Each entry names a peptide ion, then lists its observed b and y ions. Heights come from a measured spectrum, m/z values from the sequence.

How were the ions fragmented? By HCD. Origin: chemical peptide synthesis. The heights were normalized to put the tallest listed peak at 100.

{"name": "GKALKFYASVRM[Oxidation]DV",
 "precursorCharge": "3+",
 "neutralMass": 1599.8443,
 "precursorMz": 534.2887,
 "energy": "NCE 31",
 "m_z": [186.124, 257.161, 268.628, 318.163, 323.208, 361.679, 370.245, 404.739, 440.258, 483.774, 498.340, 533.308, 536.250, 616.311, 635.318, 645.408, 672.853, 708.371, 722.350, 793.387, 808.472, 879.509, 956.451, 966.541, 1065.609, 1103.519, 1231.614],
 "relInt": [66, 21, 6, 17, 6, 10, 27, 6, 6, 8, 10, 6, 100, 29, 36, 9, 15, 49, 75, 48, 8, 16, 27, 18, 5, 26, 3],
 "ann": ["b2", "b3", "y4++", "y5++", "b6++", "y6++", "b4", "b7++", "b8++", "b9++", "b5", "b10++", "y4", "y10++", "y5", "b6", "y11++", "y12++", "y6", "y7", "b7", "b8", "y8", "b9", "b10", "y9", "y10"]}

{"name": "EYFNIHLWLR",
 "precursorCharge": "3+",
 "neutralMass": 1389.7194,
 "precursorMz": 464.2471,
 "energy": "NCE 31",
 "m_z": [175.119, 288.203, 293.113, 362.716, 419.258, 474.282, 476.280, 549.814, 587.366, 631.346, 724.425, 837.509, 951.552],
 "relInt": [21, 14, 2, 100, 33, 61, 79, 86, 96, 5, 89, 16, 5],
 "ann": ["y1", "y2", "b2", "y5++", "y6++", "y3", "y7++", "y8++", "y4", "y9++", "y5", "y6", "y7"]}

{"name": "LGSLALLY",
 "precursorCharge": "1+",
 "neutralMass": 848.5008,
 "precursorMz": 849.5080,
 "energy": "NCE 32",
 "m_z": [171.113, 258.145, 295.165, 371.229, 442.266, 555.350, 668.434],
 "relInt": [2, 30, 16, 14, 100, 49, 5],
 "ann": ["b2", "b3", "y2", "b4", "b5", "b6", "b7"]}

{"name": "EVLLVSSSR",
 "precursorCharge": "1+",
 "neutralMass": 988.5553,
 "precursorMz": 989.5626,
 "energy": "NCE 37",
 "m_z": [175.119, 229.118, 262.151, 342.202, 349.183, 436.215, 455.286, 535.283, 554.355, 648.367, 860.520],
 "relInt": [36, 80, 9, 100, 8, 7, 35, 7, 5, 5, 13],
 "ann": ["y1", "b2", "y2", "b3", "y3", "y4", "b4", "y5", "b5", "y6", "y8"]}

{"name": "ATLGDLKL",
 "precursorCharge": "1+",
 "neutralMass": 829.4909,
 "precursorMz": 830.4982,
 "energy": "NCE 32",
 "m_z": [173.092, 260.197, 286.176, 343.198, 373.281, 458.225, 488.308, 545.329, 571.309, 658.413, 699.404, 759.461],
 "relInt": [15, 94, 8, 10, 44, 100, 11, 31, 28, 23, 15, 8],
 "ann": ["b2", "y2", "b3", "b4", "y3", "b5", "y4", "y5", "b6", "y6", "b7", "y7"]}

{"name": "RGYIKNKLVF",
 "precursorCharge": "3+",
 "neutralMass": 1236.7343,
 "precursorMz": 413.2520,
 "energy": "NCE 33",
 "m_z": [166.086, 214.130, 265.155, 366.711, 377.193, 430.759, 487.301, 490.277, 536.835, 618.372, 620.377, 732.415, 748.472, 860.510],
 "relInt": [100, 14, 11, 10, 96, 55, 45, 49, 18, 29, 5, 22, 6, 10],
 "ann": ["y1", "b2", "y2", "b6++", "b3", "b7++", "b8++", "b4", "b9++", "b5", "y5", "b6", "y6", "b7"]}

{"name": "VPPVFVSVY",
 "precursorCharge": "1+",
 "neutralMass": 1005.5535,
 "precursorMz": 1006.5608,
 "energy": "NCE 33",
 "m_z": [197.128, 281.150, 294.181, 393.250, 540.318, 639.386, 726.419, 810.440, 825.487, 907.492],
 "relInt": [31, 1, 51, 19, 100, 39, 25, 3, 18, 42],
 "ann": ["b2", "y2", "b3", "b4", "b5", "b6", "b7", "y7", "b8", "y8"]}

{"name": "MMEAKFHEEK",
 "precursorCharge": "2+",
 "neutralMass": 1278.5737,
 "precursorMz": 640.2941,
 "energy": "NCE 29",
 "m_z": [147.113, 263.088, 276.155, 392.131, 405.198, 463.168, 509.254, 542.257, 567.241, 574.774, 689.325, 738.331, 817.420, 888.457, 1004.433, 1017.500, 1133.475, 1148.541],
 "relInt": [28, 70, 39, 24, 12, 9, 25, 40, 25, 57, 48, 8, 36, 73, 29, 100, 9, 30],
 "ann": ["y1", "b2", "y2", "b3", "y3", "b4", "y8++", "y4", "b9++", "y9++", "y5", "b6", "y6", "y7", "b8", "y8", "b9", "y9"]}

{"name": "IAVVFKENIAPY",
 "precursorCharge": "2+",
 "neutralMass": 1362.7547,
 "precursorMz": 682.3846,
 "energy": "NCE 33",
 "m_z": [182.081, 185.128, 279.134, 284.197, 350.171, 383.265, 530.334, 787.471, 834.436, 901.514, 981.504, 1014.598, 1080.572, 1085.635],
 "relInt": [2, 15, 100, 12, 6, 4, 2, 2, 2, 12, 3, 4, 2, 5],
 "ann": ["y1", "b2", "y2", "b3", "y3", "b4", "b5", "b7", "y7", "b8", "y8", "b9", "y9", "b10"]}

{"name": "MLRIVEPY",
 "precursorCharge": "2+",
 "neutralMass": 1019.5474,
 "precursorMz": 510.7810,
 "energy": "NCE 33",
 "m_z": [182.081, 245.132, 279.134, 371.718, 401.233, 420.244, 514.317, 613.385, 742.428, 776.430, 889.514],
 "relInt": [10, 3, 92, 1, 13, 1, 9, 22, 100, 4, 3],
 "ann": ["y1", "b2", "y2", "b6++", "b3", "b7++", "b4", "b5", "b6", "y6", "y7"]}

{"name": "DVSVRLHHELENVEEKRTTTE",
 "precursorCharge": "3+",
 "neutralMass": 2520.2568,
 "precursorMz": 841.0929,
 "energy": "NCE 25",
 "m_z": [537.278, 658.341, 715.363],
 "relInt": [100, 100, 100],
 "ann": ["b9++", "b11++", "b12++"]}

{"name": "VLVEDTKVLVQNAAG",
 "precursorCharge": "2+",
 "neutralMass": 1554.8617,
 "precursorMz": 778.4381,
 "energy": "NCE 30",
 "m_z": [147.076, 213.160, 218.114, 312.228, 332.156, 441.271, 460.215, 548.834, 556.298, 559.283, 612.864, 657.345, 669.885, 672.367, 705.404, 785.440, 884.509, 997.593, 1000.579, 1096.661, 1115.605, 1224.720, 1244.648, 1343.717],
 "relInt": [5, 100, 4, 21, 5, 5, 9, 4, 13, 4, 6, 11, 9, 8, 17, 23, 32, 28, 4, 18, 7, 10, 9, 10],
 "ann": ["y2", "b2", "y3", "b3", "y4", "b4", "y5", "b10++", "b5", "y6", "b11++", "b6", "b12++", "y7", "b13++", "b7", "b8", "b9", "y10", "b10", "y11", "b11", "y12", "y13"]}

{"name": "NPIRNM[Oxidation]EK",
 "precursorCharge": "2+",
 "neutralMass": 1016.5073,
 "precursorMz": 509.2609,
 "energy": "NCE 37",
 "m_z": [147.113, 212.103, 325.187, 452.239, 481.288, 595.331, 693.335, 806.419, 871.409, 903.472],
 "relInt": [48, 7, 8, 100, 16, 8, 26, 15, 11, 15],
 "ann": ["y1", "b2", "b3", "y7++", "b4", "b5", "y5", "y6", "b7", "y7"]}